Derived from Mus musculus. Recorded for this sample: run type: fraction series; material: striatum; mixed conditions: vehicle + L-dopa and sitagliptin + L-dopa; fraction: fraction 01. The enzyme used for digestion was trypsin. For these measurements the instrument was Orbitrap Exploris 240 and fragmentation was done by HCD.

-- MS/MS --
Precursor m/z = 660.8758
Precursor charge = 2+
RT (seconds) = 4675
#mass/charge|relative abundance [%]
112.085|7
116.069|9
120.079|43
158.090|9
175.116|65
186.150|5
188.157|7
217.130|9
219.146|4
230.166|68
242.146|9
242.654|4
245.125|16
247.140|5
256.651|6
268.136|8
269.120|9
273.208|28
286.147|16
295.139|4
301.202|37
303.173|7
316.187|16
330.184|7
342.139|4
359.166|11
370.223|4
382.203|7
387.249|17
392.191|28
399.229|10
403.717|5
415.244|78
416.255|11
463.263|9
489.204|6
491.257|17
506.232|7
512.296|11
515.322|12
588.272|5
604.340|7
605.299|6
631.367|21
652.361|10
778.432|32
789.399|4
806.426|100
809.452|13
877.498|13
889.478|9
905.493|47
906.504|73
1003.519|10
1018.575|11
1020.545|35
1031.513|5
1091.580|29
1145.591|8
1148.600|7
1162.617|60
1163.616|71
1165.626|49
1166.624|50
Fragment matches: immonium R-NH3 = 112.09 | immonium F = 120.08 | y1-NH3 = 158.09 | y1 = 175.12 | int PF-CO = 217.13 | int FV-CO = 219.15 | cleaved tag = 230.17 | int LQ = 242.15 | int PF = 245.13 | int FV = 247.14 | a1 = 273.21 | y2-NH3 = 286.15 | int FF = 295.14 | b1 = 301.20 | y2 = 303.17 | int NPF = 359.17 | a2 = 387.25 | int PFF = 392.19 | y3-NH3 = 399.23 | b2 = 415.24 | y3 = 416.26 | int PFFV = 491.26 | int NPFF = 506.23 | b3 = 512.30 | y4 = 515.32 | int PFFVL = 604.34 | precursor-NH3^2 = 652.36 | a5 = 778.43 | b5-NH3 = 789.40 | b5 = 806.43 | y6 = 809.45 | a6 = 877.50 | y7-NH3 = 889.48 | b6 = 905.49 | y7 = 906.50 | y8-NH3 = 1003.52 | b7 = 1018.58 | y8 = 1020.55
Best match: [TMT6plex]-ANPFFVLQR, very strong, 99%
Mods: a TMT 6/10/11-plex tag on the N-terminus | Calculated mass: 1319.7553 Da | Error: -13.8 ppm | Intensity explained: 68% | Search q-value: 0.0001 | Source protein: TBC1 domain family member 9B (Tbc1d9b, Q5SVR0) | Position in protein: 20-28 | Species: Mus musculus | Measured neutral mass: 1319.737 Da | Residues the ladder does not order: none